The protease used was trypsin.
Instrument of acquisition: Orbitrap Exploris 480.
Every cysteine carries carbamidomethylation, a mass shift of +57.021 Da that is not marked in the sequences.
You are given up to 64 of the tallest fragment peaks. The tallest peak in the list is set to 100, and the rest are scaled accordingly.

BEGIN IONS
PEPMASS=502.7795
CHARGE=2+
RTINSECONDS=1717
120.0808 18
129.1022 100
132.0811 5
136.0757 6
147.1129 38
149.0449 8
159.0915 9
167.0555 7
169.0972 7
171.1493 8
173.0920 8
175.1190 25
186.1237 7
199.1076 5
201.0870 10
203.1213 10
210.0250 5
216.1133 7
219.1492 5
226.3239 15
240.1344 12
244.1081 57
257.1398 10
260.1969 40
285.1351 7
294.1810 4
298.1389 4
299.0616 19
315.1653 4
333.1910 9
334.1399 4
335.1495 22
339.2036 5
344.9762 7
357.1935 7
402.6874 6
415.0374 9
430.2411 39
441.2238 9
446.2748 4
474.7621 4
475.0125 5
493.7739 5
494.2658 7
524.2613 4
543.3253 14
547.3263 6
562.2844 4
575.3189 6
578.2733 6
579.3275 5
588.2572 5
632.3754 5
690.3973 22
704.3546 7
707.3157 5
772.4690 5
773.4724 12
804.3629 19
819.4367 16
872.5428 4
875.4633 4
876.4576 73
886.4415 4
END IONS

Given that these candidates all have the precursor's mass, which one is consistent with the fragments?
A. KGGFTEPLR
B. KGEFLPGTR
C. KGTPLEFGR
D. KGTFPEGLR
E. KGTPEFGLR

Candidate B. Matched ions (b and y): 4 for A, 10 for B, 4 for C, 4 for D and 5 for E.

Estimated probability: 99%
Explained peaks: y8 at 876.46, y4 at 430.24, y1 at 175.12, y6 at 690.40, imm(F) at 120.08, y7 at 819.44, y5 at 543.33, y3 at 333.19, p-NH3²⁺ at 494.27, b2-NH3 at 169.10, b2 at 186.12, a5 at 547.33, b5 at 575.32, p-H2O²⁺ at 493.77, GEF internal at 334.14, b3-NH3 at 298.14, b3 at 315.17
Apparently also in the isolation window: HFVGM[Oxidation]LPEKDCR/3 at m/z 502.24, with b2 at 285.14, y2 at 335.15, b4 at 441.22, y4 at 578.27, b5 at 588.26, y5 at 707.32, y6 at 804.36